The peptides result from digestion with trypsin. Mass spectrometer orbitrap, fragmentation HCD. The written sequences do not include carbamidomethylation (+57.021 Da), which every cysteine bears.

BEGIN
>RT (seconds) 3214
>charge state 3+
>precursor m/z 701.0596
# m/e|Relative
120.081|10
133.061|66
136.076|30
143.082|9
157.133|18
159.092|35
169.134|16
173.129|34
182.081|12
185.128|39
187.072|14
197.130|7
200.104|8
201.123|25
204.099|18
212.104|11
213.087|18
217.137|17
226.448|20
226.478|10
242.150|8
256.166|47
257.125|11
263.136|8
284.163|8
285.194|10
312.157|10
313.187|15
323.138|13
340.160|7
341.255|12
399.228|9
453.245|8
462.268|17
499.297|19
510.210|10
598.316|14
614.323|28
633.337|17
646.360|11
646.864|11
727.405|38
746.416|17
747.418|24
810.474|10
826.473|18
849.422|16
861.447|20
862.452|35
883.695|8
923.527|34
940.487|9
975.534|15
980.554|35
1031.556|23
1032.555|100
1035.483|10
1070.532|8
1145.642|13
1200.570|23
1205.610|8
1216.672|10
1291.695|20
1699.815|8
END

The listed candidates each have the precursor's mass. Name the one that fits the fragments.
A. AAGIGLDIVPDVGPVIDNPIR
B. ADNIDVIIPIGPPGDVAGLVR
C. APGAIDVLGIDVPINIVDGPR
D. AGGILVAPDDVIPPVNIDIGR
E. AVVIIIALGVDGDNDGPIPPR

Option A.

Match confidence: 0.99
Labelled peaks: 499.297 -> y4, 614.323 -> y5 +D, 727.405 -> y6 +I, 826.473 -> y7 +V, 923.527 -> y8 +P, 462.268 -> y8++, 980.554 -> y9 +G, 1291.695 -> y12 +PDV, 646.360 -> y12++, 143.082 -> b2 +AA, 200.104 -> b3 +G, 313.187 -> b4 +I, 598.316 -> b7 +GLD, 810.474 -> b9 +IV, 285.194 -> a4, 242.150 -> AGI internal, 312.157 -> VPD internal, 646.864 -> y12++ 13C